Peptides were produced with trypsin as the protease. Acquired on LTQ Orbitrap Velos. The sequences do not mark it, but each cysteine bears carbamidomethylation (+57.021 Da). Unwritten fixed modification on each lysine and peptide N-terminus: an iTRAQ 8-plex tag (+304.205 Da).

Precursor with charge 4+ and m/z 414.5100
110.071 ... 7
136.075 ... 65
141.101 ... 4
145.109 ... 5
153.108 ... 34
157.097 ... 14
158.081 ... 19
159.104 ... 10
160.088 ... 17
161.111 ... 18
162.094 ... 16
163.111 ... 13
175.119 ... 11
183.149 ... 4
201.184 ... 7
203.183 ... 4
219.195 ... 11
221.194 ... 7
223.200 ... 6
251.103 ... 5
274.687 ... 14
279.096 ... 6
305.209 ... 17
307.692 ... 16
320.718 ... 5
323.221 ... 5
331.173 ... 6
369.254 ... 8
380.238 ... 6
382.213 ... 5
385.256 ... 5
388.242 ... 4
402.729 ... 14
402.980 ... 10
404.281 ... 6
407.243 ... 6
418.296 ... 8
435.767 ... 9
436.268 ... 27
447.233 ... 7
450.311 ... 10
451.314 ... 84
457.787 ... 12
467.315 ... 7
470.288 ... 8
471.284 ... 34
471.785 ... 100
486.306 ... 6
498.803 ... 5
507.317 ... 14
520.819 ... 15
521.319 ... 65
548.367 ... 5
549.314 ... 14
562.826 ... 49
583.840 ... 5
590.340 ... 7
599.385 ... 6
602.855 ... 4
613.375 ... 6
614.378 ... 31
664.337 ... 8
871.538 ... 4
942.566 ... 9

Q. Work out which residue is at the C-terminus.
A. Lysine (K).

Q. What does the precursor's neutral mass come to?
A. Mass (neutral) 1654.011 Da, computed as (m/z − 1.00728) × 4.

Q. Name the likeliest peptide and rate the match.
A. {"IRAPEAVYK": 0.95}

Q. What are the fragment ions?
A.
imm. Y	136.075
y2(2+)	307.692
b3(2+)	323.221
b1	418.296
b5(2+)	436.268
y1	451.314
b6(2+)	471.785
b7(2+)	521.319
b8(2+)	602.855
y2	614.378
b5	871.538
b6	942.566